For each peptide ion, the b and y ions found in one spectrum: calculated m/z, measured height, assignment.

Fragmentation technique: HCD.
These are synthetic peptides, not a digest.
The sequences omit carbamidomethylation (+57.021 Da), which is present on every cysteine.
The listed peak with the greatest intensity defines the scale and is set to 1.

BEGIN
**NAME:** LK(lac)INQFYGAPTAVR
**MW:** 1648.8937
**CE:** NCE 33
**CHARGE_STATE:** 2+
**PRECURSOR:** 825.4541
#1 175.119: 1.00 y1
#2 314.207: 0.89 b2
#3 543.325: 0.20 y5
#4 671.383: 0.39 y7
#5 834.447: 0.92 y8
#6 981.515: 0.48 y9
#7 1109.574: 0.27 y10
#8 1204.636: 0.39 b10
#9 1223.617: 0.29 y11
#10 1305.684: 0.86 b11
#11 1336.701: 0.55 y12
END

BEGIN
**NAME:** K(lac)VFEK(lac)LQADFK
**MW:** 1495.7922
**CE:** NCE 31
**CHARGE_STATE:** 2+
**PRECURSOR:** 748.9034
#1 147.113: 0.24 y1
#2 294.181: 0.43 y2
#3 300.192: 0.55 b2
#4 361.198: 0.02 y6++
#5 388.713: 0.01 b5++
#6 409.208: 0.14 y3
#7 447.260: 0.19 b3
#8 461.256: 0.03 y7++
#9 480.245: 0.22 y4
#10 576.303: 0.12 b4
#11 599.311: 0.08 y9++
#12 608.304: 0.20 y5
#13 721.388: 0.24 y6
#14 776.419: 0.09 b5
#15 889.503: 0.01 b6
#16 921.504: 0.25 y7
#17 1017.562: 0.04 b7
#18 1050.547: 0.27 y8
#19 1088.599: 0.01 b8
#20 1197.615: 1.00 y9
#21 1203.626: 0.02 b9
#22 1296.683: 0.05 y10
END

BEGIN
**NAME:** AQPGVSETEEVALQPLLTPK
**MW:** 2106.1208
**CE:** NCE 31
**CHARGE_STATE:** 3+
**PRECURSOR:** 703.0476
#1 147.113: 0.22 y1
#2 200.103: 1.00 b2
#3 244.166: 0.66 y2
#4 297.156: 0.01 b3
#5 334.721: 0.15 y6++
#6 345.213: 0.36 y3
#7 354.177: 0.05 b4
#8 453.246: 0.10 b5
#9 458.297: 0.13 y4
#10 540.278: 0.09 b6
#11 571.381: 0.05 y5
#12 668.434: 0.93 y6
#13 669.320: 0.13 b7
#14 770.368: 0.09 b8
#15 784.432: 0.01 y14++
#16 796.493: 0.26 y7
#17 899.411: 0.05 b9
#18 909.577: 0.30 y8
#19 954.520: 0.20 y18++
#20 980.614: 0.29 y9
#21 1028.453: 0.09 b10
#22 1127.521: 0.04 b11
#23 1198.559: 0.07 b12
END

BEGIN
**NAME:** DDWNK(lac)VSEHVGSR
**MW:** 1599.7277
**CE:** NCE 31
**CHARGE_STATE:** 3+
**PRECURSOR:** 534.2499
#1 175.119: 1.00 y1
#2 231.061: 0.16 b2
#3 278.154: 0.16 y5++
#4 319.172: 0.50 y3
#5 342.675: 0.11 y6++
#6 386.191: 0.26 y7++
#7 417.140: 0.14 b3
#8 435.725: 0.39 y8++
#9 535.783: 0.50 y9++
#10 555.300: 0.31 y5
#11 592.805: 0.61 y10++
#12 684.342: 0.14 y6
#13 685.844: 0.04 y11++
#14 771.374: 0.48 y7
#15 870.443: 0.24 y8
#16 1070.559: 0.03 y9
END

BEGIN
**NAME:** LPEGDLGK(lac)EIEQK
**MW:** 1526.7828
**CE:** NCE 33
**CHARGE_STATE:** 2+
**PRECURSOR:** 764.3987
#1 147.113: 1.00 y1
#2 211.144: 0.84 b2
#3 275.171: 0.17 y2
#4 340.187: 0.41 b3
#5 397.208: 0.13 b4
#6 404.214: 0.08 y3
#7 512.235: 0.62 b5
#8 517.298: 0.11 y4
#9 562.795: 0.10 b10++
#10 625.319: 0.14 b6
#11 646.341: 0.08 y5
#12 707.857: 0.31 y12++
#13 882.457: 0.22 b8
#14 903.478: 0.26 y7
#15 1011.499: 0.67 b9
#16 1016.562: 0.13 y8
#17 1124.583: 0.12 b10
#18 1188.611: 0.24 y10
#19 1253.626: 0.13 b11
#20 1317.653: 0.13 y11
#21 1414.706: 0.11 y12
END

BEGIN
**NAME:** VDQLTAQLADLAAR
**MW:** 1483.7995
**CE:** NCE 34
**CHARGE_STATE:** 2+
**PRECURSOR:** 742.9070
#1 175.119: 0.13 y1
#2 215.103: 0.14 b2
#3 246.156: 0.06 y2
#4 317.193: 0.08 y3
#5 343.161: 0.45 b3
#6 430.277: 0.31 y4
#7 456.245: 0.06 b4
#8 545.304: 0.12 y5
#9 557.293: 0.03 b5
#10 616.341: 0.33 y6
#11 628.330: 0.02 b6
#12 729.425: 0.33 y7
#13 756.389: 0.01 b7
#14 857.484: 0.39 y8
#15 869.473: 0.01 b8
#16 928.521: 0.63 y9
#17 1029.569: 1.00 y10
#18 1142.653: 0.32 y11
#19 1270.711: 0.03 y12
#20 1385.738: 0.02 y13
END

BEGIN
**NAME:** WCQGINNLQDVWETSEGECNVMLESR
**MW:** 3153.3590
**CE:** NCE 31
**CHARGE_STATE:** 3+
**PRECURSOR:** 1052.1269
#1 175.119: 0.30 y1
#2 262.151: 0.60 y2
#3 347.117: 0.12 b2
#4 391.194: 0.58 y3
#5 475.176: 0.05 b3
#6 504.278: 0.42 y4
#7 504.734: 0.02 y8++
#8 532.197: 0.04 b4
#9 635.318: 0.80 y5
#10 645.281: 0.38 b5
#11 662.287: 0.07 y11++
#12 734.387: 0.10 y6
#13 848.429: 0.26 y7
#14 873.367: 0.02 b7
#15 913.888: 0.03 y15++
#16 986.451: 0.03 b8
#17 1008.460: 0.45 y8
#18 1114.510: 0.04 b9
#19 1137.503: 0.17 y9
#20 1141.507: 0.04 y19++
#21 1194.524: 1.00 y10
#22 1229.537: 0.08 b10
#23 1323.567: 0.27 y11
#24 1328.605: 0.13 b11
#25 1410.599: 0.30 y12
#26 1511.646: 0.30 y13
#27 1640.689: 0.11 y14
#28 1826.768: 0.02 y15
#29 1831.807: 0.03 b15
END

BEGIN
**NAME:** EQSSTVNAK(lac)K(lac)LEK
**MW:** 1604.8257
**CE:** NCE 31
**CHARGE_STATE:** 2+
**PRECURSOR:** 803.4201
#1 147.113: 0.50 y1
#2 258.108: 0.60 b2
#3 276.155: 0.31 y2
#4 345.140: 0.17 b3
#5 389.239: 0.28 y3
#6 487.779: 0.02 y7++
#7 537.314: 0.04 y8++
#8 587.838: 0.03 y9++
#9 589.356: 0.56 y4
#10 632.289: 0.01 b6
#11 665.846: 0.02 b11++
#12 789.472: 0.25 y5
#13 817.369: 0.03 b8
#14 860.509: 0.52 y6
#15 974.552: 1.00 y7
#16 1017.485: 0.02 b9
#17 1073.620: 0.53 y8
#18 1174.668: 0.23 y9
#19 1261.700: 0.24 y10
#20 1348.732: 0.60 y11
END